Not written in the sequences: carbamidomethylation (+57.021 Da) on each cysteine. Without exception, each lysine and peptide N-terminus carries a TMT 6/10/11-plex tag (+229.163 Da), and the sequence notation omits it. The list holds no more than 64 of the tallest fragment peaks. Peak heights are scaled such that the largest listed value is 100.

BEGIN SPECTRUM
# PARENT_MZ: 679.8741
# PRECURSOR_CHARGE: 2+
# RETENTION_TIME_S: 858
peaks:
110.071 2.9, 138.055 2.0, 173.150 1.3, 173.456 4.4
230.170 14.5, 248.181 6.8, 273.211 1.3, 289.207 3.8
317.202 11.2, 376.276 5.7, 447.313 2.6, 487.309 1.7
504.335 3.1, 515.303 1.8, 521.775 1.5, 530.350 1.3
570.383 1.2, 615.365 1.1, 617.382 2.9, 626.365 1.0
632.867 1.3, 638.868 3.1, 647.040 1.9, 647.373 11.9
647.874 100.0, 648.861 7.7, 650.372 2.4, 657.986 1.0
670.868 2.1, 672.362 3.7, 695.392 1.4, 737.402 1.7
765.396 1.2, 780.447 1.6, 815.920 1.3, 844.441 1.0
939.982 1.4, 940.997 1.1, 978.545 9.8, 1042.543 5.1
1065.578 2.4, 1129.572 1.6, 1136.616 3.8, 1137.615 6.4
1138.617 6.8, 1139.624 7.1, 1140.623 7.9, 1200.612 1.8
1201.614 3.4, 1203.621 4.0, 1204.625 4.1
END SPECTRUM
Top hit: SPTYSM[Oxidation]AK [probable, 90%]
Modifications: oxidation on M6 | Theoretical neutral mass: 1357.7317 Da | Mass error: +1.4 ppm | Matched intensity: 60% | From protein: Protein CIMAP1C (CIMAP1C, Q8IXM7) | Protein positions: 216-223 | Organism: Homo sapiens | Neutral mass: 1357.734 Da
Identified fragments:
230.170  tag ion
289.207  a1
317.202  b1
376.276  y1
447.313  y2
487.309  a3
515.303  b3
521.775  y7^2
530.350  y3-CH4SO
617.382  y4-CH4SO
647.874  parent-CH4SO^2
670.868  parent-H2O^2
737.402  a5
765.396  b5
780.447  y5-CH4SO
844.441  y5
978.545  y7-CH4SO
1042.543  y7

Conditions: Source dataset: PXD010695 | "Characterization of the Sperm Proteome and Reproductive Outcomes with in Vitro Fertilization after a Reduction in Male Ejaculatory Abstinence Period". Sample species: Homo sapiens. The sample: material: sperm from semen; clinical group: normal. The peptides come from proteins digested with trypsin. Spectra were acquired by HCD fragmentation; the instrument was Orbitrap Fusion.